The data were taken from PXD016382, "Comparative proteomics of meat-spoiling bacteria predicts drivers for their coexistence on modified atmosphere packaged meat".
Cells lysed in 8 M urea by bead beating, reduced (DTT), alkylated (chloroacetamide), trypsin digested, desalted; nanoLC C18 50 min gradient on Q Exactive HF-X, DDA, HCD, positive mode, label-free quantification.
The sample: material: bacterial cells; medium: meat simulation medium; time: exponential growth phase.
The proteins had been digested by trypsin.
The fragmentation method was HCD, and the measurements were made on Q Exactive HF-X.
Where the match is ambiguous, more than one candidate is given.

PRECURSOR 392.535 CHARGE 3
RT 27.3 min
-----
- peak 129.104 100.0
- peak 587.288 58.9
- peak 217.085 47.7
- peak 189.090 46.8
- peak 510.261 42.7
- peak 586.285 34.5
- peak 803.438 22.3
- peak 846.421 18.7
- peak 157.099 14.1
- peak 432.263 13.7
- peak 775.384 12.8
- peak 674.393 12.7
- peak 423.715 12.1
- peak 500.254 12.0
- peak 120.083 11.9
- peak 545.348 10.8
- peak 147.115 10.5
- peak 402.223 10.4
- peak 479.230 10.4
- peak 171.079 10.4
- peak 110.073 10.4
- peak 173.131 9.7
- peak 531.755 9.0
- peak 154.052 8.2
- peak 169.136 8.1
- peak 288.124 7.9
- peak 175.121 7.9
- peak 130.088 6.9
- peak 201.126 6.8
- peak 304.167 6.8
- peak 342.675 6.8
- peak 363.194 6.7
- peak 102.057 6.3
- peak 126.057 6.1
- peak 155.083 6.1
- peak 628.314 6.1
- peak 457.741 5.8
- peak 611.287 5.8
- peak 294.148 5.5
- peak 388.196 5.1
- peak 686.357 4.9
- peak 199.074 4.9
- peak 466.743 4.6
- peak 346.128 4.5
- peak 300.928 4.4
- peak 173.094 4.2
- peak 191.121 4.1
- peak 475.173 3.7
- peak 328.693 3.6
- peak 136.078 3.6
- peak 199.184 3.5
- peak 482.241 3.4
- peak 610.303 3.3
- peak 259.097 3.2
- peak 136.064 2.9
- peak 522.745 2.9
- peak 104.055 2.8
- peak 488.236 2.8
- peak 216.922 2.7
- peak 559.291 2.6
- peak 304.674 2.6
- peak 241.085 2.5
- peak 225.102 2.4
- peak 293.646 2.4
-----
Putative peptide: LSEAFQHSEK
Confidence: 0.99
Other candidates: none in contention
Modified residues: none
Intensity explained: 39%
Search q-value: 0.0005
Fragment ions:
147.115 → y1 +K
363.194 → y3 +SE
500.254 → y4 +H
628.314 → y5 +Q
775.384 → y6 +F
388.196 → y6++
846.421 → y7 +A
423.715 → y7++
488.236 → y8++ +E
531.755 → y9++ +S
201.126 → b2 +LS
129.104 → y1-H2O
130.088 → y1-NH3
173.094 → y3-H2O++
482.241 → y4-H2O
610.303 → y5-H2O
611.287 → y5-NH3
479.230 → y8-H2O++
522.745 → y9-H2O++
173.131 → a2
288.124 → int SEA
102.057 → E immonium
110.073 → H immonium
120.083 → F immonium